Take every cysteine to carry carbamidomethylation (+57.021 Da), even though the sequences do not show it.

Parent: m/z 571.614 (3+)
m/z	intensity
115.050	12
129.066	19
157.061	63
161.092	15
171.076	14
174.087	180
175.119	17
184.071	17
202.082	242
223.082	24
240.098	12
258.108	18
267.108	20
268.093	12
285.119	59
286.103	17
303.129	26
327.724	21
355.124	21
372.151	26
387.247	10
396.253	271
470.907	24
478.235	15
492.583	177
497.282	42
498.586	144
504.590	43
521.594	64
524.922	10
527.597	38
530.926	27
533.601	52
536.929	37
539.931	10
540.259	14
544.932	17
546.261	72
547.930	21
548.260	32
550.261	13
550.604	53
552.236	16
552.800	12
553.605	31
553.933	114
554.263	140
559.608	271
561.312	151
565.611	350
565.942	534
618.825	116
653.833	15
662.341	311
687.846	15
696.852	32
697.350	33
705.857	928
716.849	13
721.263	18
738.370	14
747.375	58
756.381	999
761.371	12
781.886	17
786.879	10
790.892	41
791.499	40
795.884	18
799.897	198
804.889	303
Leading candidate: NSTSSDQSDHPLLRR
Match probability: 99%
Modified residues: none; Elemental formula: C68H113N25O27; Calculated monoisotopic mass: 1711.8238 Da; Intensity explained: 71%; Bonds covered: 10 of 14; Precursor neutral mass: 1711.820 Da; Order taken from the database: S8-D9, P11-R14
Peak identities:
y13²⁺	756.381
y12²⁺	705.857
parent-NH3³⁺	565.942
parent-H2O³⁺	565.611
y11²⁺	662.341
y6²⁺	396.253
b2	202.082
y14²⁺	799.897
a2	174.087
y9²⁺	561.312
y10²⁺	618.825
b3-H2O	285.119
y13-H2O²⁺	747.375
y14³⁺	533.601
y13³⁺	504.590
y8²⁺	497.282
y14-H2O²⁺	790.892
y6	791.499
y12-NH3²⁺	697.350
y12-H2O²⁺	696.852
b3	303.129
b4-H2O	372.151
y12³⁺	470.907
y5²⁺	327.724
b2-H2O	184.071
b3-NH3	286.103
y1	175.119
y11-NH3²⁺	653.833
y9-NH3²⁺	552.800

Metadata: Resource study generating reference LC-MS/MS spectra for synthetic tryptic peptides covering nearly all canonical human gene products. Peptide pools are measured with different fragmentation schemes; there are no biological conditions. Experimental condition: run type: standard. Frag. method: HCD. These are synthetic peptides, not a digest.